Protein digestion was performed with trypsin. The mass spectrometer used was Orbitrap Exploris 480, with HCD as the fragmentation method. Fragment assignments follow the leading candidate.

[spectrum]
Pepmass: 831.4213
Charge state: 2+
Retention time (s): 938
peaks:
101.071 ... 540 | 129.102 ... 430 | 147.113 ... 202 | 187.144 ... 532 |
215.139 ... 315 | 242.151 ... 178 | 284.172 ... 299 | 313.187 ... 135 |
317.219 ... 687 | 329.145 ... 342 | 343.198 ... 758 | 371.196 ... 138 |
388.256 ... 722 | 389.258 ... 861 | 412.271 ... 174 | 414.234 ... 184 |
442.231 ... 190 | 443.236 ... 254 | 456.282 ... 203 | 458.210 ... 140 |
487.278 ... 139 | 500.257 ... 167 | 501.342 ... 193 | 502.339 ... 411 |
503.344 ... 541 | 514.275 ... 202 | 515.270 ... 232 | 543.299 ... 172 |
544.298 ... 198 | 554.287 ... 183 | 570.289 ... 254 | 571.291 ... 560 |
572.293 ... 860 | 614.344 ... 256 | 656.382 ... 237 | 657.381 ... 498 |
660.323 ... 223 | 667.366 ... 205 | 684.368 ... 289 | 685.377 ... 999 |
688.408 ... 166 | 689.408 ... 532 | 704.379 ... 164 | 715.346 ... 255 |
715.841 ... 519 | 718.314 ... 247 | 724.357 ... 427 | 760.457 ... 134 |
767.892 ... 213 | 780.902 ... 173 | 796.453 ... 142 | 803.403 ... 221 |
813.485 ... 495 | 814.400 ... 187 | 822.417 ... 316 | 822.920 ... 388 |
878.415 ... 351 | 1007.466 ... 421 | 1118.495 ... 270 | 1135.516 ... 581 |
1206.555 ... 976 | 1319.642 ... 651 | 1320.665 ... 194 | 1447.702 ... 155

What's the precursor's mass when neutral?
1660.828 Da; that is (m/z − 1.00728) times 2.

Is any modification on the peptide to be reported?
Yes. The peptide carries the following: propionamide on C8.

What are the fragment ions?
147.113 is y1+, 284.172 is y2+, 412.271 is y3+, 704.379 is y5+, 878.415 is y6+, 1007.466 is y7+, 1135.516 is y8+, 1206.555 is y9+, 1319.642 is y10+, 660.323 is y10++, 1447.702 is y11+, 724.357 is y11++, 780.902 is y12++, 215.139 is b2+, 343.198 is b3+, 456.282 is b4+, 129.102 is y1-H2O+, 1118.495 is y8-NH3+, 715.346 is y11-H2O++, 715.841 is y11-NH3++, 187.144 is a2+, 822.417 is parent-H2O++, 822.920 is parent-NH3++, 313.187 is QLA internal, 329.145 is AQE internal, 442.231 is LAQE internal, 101.071 is Q immonium

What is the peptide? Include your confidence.
TLQLAQEC(+71.04)YEKHK, strong